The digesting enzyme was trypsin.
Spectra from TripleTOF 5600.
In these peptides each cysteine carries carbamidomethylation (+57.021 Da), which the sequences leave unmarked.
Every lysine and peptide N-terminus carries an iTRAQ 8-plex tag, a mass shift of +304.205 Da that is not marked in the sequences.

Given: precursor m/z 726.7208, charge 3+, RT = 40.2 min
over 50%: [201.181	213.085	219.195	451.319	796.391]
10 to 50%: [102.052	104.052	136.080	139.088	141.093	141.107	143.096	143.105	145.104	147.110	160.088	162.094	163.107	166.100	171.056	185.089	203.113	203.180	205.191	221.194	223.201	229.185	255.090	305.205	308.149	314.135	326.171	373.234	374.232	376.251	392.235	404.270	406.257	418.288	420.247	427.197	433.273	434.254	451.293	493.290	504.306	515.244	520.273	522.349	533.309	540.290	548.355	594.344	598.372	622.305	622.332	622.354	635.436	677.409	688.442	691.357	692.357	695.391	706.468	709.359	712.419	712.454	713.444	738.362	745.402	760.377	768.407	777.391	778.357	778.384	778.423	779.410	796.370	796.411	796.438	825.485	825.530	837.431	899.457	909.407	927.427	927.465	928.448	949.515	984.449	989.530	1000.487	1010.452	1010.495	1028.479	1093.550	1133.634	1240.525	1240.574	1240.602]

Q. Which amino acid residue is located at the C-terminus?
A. Lysine, written K.

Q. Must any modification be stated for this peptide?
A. No, there is none to report.

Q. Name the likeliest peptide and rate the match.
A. STESSMTPDLLNFK (prob. 99%)

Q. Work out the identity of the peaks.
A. 451.32 [y1]; 796.39 [b5]; 712.42 [y3]; 927.43 [b6]; 598.37 [y2]; 1028.48 [b7]; 326.17 [int. PDL]; 622.33 [b3]; 778.38 [b5-H2O]; 709.36 [b4]; 695.39 [y3-NH3]; 909.41 [b6-H2O]; 1133.63 [y7-NH3]; 1010.50 [b7-H2O]; 392.24 [b1]; 1240.57 [b9]; 314.14 [int. TPD]; 825.53 [y4]; 1000.49 [a7]; 104.05 [imm M]; 493.29 [b2]; 594.34 [a3]; 691.36 [b4-H2O]

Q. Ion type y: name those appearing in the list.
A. y1, y2, y3 and y4.